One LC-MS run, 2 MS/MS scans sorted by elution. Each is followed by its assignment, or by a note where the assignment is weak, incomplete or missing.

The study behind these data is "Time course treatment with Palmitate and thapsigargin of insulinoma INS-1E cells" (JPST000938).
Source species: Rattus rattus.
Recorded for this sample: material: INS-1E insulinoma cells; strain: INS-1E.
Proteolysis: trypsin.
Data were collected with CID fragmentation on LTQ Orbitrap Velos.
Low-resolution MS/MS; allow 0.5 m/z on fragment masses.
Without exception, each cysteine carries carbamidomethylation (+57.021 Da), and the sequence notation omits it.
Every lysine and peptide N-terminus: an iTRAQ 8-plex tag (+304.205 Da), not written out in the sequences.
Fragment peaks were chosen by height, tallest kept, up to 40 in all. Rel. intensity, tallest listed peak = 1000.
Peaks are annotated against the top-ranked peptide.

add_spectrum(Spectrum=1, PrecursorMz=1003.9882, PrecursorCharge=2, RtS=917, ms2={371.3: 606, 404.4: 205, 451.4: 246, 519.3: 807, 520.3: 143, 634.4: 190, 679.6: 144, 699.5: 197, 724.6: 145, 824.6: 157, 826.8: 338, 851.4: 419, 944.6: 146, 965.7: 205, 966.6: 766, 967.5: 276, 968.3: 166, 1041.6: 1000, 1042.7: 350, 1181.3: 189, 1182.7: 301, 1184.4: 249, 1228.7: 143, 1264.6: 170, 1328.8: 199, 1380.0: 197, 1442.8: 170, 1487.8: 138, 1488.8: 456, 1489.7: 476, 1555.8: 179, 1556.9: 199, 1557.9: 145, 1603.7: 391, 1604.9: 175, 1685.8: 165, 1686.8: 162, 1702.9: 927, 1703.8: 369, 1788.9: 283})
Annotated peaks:
451.4,y1 +K
826.8,y4 +TCN
1041.6,y6 +TN
1328.8,y9 +TAN(deam)
1488.8,y10 +C
1603.7,y11 +D
404.4,b1 +V
519.3,b2 +D
679.6,b3 +C
851.4,b5 +TA
966.6,b6 +N(deam)
1442.8,b10
1556.9,b11 +N
1264.6,b9-18
520.3,b2 isotope
967.5,b6 isotope
1042.7,y6 isotope
1489.7,y10 isotope
1557.9,b11 isotope
1604.9,y11 isotope
Candidate: VDCTAN(deam)TNTCNK (probable); else VDCTANTN(deam)TCNK (unlikely)
Mods: deamidation on N6 | Formula: C66[13C]14H135N23[15N]2O30S2 | Intensity explained: 58% | From protein: Protein disulfide-isomerase A3 (Pdia3, P11598)

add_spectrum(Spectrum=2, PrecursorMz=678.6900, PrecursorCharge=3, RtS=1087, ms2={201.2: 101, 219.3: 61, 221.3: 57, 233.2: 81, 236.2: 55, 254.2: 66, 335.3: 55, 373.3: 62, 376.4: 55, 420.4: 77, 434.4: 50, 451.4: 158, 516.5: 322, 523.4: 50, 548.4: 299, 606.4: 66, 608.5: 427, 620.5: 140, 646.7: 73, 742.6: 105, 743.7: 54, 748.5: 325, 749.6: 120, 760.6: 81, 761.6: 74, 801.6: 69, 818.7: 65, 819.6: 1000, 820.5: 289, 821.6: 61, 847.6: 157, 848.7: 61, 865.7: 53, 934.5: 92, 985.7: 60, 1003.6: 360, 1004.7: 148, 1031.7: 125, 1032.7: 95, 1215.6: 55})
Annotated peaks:
451.4,y1 +K
548.4,y2 +P
760.6,y4 +ET(-h2o)
847.6,y5 +S
934.5,y6 +S
1031.7,y7 +P
516.5,y7^2+
608.5,y9^2+ +PS
376.4,b1 +A
620.5,b3 +ED
748.5,b5 +GA
819.6,b6 +A
1003.6,b8 +PS
434.4,y1-17
742.6,y4-18
801.6,b6-18
743.7,y4-18 isotope
749.6,b5 isotope
820.5,b6 isotope
848.7,y5 isotope
1004.7,b8 isotope
1032.7,y7 isotope
Candidate: AEDGAAPSPSSET(-h2o)PK (possible); else AEDGAAPSPSSE(-h2o)TPK (unlikely); else AEDGAAPSPS(-h2o)SETPK (unlikely); else AEDGAAPSPSS(-h2o)ETPK (unlikely)
From protein: Myristoylated alanine-rich C-kinase substrate (Marcks, P30009)